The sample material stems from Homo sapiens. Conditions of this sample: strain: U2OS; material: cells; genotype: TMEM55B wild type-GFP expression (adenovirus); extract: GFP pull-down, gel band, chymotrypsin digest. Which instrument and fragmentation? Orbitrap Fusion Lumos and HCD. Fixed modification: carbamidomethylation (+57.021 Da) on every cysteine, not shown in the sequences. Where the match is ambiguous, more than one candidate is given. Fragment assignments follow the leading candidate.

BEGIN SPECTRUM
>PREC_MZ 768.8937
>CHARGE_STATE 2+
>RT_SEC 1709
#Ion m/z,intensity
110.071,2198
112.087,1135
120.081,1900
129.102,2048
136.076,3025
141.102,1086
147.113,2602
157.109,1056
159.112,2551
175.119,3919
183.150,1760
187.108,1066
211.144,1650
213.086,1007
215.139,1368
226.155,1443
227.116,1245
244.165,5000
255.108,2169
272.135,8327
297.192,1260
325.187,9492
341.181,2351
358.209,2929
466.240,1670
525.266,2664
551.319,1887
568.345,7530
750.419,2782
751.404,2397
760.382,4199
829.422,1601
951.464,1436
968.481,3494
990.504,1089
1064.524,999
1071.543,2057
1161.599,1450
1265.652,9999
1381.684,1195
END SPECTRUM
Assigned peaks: y10 1265.652, b2 272.135, p-NH3²⁺ 760.382, y1 175.119, y7 968.481, imm Y 136.076, b2-NH3 255.108, b9 1071.543, y3 466.240, b7 829.422, y7-NH3 951.464, imm R-NH3 112.087, y1-H2O 157.109
Hits:
1) RDPSLPYLEQYR [90%]
Molecular formula: C69H105N19O21
Share of listed intensity explained: 40%
Source protein: TBC1 domain family member 9B (TBC1D9B, Q66K14)
Protein positions: 847-858
Stretches of unproven order: R1-D2, P3-L5, P6-Y7, L8-E9, Q10-Y11